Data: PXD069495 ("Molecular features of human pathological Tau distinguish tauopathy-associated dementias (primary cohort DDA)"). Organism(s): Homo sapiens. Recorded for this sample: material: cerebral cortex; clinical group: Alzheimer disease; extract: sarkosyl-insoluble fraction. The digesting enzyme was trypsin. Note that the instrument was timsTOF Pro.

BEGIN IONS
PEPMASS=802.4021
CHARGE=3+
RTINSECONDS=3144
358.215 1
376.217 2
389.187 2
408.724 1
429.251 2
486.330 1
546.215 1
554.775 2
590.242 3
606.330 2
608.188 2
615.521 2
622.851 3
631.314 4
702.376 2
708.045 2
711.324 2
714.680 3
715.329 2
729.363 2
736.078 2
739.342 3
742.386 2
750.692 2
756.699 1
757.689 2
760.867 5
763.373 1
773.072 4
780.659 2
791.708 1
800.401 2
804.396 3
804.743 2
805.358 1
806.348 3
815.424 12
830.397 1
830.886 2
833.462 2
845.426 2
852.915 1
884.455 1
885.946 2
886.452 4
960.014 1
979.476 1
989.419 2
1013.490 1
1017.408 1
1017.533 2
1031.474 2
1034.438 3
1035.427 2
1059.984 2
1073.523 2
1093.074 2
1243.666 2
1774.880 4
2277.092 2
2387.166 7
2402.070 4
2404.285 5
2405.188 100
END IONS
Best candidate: KMEEIC[+71.0371]GGDKPFLAPNDLQTK (99%)
Share of listed intensity explained: 57%
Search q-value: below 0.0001
Protein match: Atlastin-1 (ATL1, Q8WXF7)
Protein positions: 370-390
Protein's organism: Homo sapiens
Residues the ladder does not order: E4-I5, G7-D9, P11-L13, P15-L18, Q19-K21
Fragment assignments: y3 at 376.217; y7 at 815.424; y8 at 886.452; y11 at 1243.666; y16 at 1774.880; y19^2 at 1073.523; y20 at 2277.092; b3 at 389.187; b5 at 631.314; b6 at 805.358; b9 at 1034.438; y3-H2O at 358.215; b9-NH3 at 1017.408; precursor at 2405.188